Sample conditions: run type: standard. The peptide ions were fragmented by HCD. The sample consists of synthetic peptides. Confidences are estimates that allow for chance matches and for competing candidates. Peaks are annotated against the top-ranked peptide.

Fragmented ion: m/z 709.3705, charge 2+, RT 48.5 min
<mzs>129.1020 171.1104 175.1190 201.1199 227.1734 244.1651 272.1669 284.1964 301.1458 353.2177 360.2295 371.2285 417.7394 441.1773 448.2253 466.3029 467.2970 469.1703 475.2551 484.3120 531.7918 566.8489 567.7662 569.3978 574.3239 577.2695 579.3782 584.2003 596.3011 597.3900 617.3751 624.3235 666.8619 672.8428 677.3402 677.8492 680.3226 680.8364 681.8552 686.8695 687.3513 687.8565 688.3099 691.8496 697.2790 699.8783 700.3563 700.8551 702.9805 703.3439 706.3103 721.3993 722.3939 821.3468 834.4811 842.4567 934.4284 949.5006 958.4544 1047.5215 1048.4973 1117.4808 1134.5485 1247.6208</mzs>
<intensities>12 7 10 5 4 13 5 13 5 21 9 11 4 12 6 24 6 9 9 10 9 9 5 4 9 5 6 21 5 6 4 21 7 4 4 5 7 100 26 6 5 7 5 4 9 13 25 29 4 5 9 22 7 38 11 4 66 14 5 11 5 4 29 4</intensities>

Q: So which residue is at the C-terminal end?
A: Arginine, i.e. R.

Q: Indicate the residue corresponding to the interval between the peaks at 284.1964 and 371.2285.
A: The two peaks differ by 87.0321; this matches serine (S), residue mass 87.0320.

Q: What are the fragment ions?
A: y_1 +R = 175.12 | y_3 +C(+57.02)I = 448.23 | y_4 +E = 577.27 | y_5 +E = 706.31 | y_6 +D = 821.35 | y_7 +L = 934.43 | y_8 +I = 1047.52 | y_9 +S = 1134.55 | y_9++ = 567.77 | y_10 +I = 1247.62 | y_10++ = 624.32 | b_2 +GI = 171.11 | b_3 +I = 284.20 | b_4 +S = 371.23 | b_5 +I = 484.31 | b_6 +L = 597.39 | y_5-H2O = 688.31 | b_4-H2O = 353.22 | b_5-H2O = 466.30 | b_6-H2O = 579.38 | a_6 = 569.40 | prec-H2O++ = 700.36 | prec-NH3++ = 700.86 | int II = 227.17

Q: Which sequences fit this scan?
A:
#1 GIISILDEEC(+57.02)IR, 0.99